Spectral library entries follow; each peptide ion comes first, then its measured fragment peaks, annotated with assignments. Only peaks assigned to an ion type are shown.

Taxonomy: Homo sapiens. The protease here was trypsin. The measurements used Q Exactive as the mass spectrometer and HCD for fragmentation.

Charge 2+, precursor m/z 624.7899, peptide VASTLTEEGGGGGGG
102.055 24 imm E
115.050 55 y2-H2O
133.061 100 y2
143.118 34 a2
171.113 66 b2
172.072 26 y3-H2O
190.082 38 y3
229.093 29 y4-H2O
240.134 15 b3-H2O
244.093 18 int(EGG)
247.103 20 y4
304.125 16 y5
341.182 24 b4-H2O
361.147 14 y6
418.167 33 y7
547.213 15 y8
Probability correct: 99%